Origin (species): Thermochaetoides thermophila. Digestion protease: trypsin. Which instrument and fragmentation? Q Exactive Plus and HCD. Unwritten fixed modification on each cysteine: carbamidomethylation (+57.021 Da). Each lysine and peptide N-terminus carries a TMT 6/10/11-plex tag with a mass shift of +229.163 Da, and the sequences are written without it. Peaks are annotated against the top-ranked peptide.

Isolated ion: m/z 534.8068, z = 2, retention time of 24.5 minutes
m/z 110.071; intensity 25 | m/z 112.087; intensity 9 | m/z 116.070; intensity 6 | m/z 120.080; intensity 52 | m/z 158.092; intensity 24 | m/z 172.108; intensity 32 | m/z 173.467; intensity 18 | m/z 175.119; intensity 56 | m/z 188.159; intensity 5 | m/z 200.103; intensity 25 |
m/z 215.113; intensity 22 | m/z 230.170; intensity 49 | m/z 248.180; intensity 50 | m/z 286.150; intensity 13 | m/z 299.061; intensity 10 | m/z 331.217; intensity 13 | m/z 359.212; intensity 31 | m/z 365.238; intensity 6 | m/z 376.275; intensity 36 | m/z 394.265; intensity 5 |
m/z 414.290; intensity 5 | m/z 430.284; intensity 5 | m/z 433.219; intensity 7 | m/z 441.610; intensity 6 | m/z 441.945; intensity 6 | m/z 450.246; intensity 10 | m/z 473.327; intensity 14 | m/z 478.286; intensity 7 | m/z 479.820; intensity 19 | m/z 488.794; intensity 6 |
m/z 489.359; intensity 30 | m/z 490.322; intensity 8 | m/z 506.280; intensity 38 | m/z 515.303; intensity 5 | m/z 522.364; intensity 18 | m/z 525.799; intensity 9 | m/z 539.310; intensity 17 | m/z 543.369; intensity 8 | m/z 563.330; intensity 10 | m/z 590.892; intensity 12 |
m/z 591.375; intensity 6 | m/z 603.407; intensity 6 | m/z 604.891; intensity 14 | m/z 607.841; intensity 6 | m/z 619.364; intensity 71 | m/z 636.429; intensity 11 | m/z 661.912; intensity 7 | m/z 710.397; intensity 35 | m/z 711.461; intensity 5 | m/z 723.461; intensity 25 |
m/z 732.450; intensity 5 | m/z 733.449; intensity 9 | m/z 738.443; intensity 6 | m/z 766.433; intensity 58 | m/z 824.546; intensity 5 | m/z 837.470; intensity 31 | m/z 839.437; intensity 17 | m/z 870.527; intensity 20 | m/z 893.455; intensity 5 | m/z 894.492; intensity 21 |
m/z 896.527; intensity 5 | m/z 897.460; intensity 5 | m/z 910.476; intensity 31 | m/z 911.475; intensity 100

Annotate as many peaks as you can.
112.087 = imm. R-NH3, 120.080 = imm. F, 158.092 = y1-NH3, 175.119 = y1, 215.113 = y2-NH3, 230.170 = tag ion, 286.150 = y3-NH3, 331.217 = a1, 359.212 = b1, 433.219 = y4-NH3, 450.246 = y4, 478.286 = a2, 506.280 = b2, 525.799 = prec-H2O(2+), 563.330 = y5, 591.375 = a3, 619.364 = b3, 710.397 = y6, 738.443 = a4, 766.433 = b4, 837.470 = b5, 894.492 = b6

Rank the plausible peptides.
1. EFIFAGR	almost certain

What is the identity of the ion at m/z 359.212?
mz=359.212; ion=b1; description=the first residue (E), charge 1+